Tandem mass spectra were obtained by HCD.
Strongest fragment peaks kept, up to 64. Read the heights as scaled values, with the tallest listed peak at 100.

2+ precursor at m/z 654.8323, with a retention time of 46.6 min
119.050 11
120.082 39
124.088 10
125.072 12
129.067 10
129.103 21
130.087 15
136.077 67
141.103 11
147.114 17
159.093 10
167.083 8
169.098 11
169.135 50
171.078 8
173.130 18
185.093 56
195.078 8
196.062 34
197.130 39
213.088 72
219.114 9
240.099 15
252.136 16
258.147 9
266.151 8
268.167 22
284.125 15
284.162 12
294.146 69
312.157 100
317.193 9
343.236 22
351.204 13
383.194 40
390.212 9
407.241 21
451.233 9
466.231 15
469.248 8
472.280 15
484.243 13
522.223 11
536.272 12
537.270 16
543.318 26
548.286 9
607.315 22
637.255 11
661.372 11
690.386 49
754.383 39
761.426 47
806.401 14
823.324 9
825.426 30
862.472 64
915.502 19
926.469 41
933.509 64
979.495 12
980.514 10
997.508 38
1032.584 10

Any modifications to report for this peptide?
Yes, report oxidation on M10.

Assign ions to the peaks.
y1	147.114
y4	536.272
y5	607.315
y6	754.383
y7	825.426
y8	926.469
y9	997.508
b2	213.088
b3	312.157
b4	383.194
b5	484.243
y1-H2O	129.103
y1-NH3	130.087
y3-CH4SO	343.236
y3-NH3	390.212
y4-CH4SO	472.280
y5-CH4SO	543.318
y6-CH4SO	690.386
y7-CH4SO	761.426
y8-CH4SO	862.472
y9-CH4SO	933.509
y9-H2O	979.495
y10-CH4SO	1032.584
b2-H2O	195.078
b3-H2O	294.146
b5-H2O	466.231
b6-H2O	537.270
a2	185.093
a3	284.162
internal PV-CO	169.135
internal PV	197.130
internal AF	219.114
internal PVA	268.167
imm F	120.082

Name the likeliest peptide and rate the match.
DPVATAFAEM(+15.99)LK
Confidence: 0.99